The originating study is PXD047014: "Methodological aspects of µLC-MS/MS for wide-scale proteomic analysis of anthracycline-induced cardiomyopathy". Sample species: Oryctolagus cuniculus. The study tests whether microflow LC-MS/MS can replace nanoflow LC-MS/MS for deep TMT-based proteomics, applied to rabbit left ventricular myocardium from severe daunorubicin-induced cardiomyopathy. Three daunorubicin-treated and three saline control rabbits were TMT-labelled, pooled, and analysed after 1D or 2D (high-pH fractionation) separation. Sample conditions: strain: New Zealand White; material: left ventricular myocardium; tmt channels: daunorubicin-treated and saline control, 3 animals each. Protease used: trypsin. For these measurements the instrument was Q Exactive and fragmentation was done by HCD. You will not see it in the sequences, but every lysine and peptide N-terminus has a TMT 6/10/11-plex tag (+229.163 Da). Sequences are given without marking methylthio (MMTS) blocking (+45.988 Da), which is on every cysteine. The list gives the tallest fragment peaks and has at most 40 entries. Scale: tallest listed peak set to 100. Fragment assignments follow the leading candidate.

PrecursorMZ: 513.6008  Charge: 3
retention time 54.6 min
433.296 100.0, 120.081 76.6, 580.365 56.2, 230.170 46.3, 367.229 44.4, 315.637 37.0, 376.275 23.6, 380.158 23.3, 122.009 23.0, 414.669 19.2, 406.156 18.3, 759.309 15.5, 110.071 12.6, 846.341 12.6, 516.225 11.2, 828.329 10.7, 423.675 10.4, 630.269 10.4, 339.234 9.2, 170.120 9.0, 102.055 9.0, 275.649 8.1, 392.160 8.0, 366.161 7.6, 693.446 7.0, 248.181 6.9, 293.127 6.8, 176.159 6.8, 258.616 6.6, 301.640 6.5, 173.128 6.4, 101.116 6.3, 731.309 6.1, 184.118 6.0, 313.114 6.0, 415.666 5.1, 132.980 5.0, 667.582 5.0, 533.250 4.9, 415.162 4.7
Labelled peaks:
imm(E): 102.06
imm(H): 110.07
imm(F): 120.08
b1++: 184.12
tag ion: 230.17
b2++: 258.62
b3++: 315.64
a1: 339.23
b1: 367.23
y1: 376.28
b4++: 380.16
b5-H2O++: 414.67
b5-NH3++: 415.16
b5++: 423.68
y2: 433.30
b2: 516.23
y3: 580.37
b3: 630.27
y4: 693.45
b4: 759.31
b5-H2O: 828.33
b5: 846.34
Top candidate: HCNESLFGK, 0.99
Modifications: only the fixed ones
Elemental formula: C61[13C]8H109N15[15N]2O18S2
Calculated monoisotopic mass: 1537.7787 Da
Bond coverage: 8 of 8
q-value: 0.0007
Source protein: Four and a half LIM domains 2 (FHL2, A0A5F9DRH4)
Position in protein: 9-17
Organism: Oryctolagus cuniculus
Precursor neutral mass: 1537.781 Da
Peptide ends: one end was not made by the enzyme
Order not fixed by the main ion series: none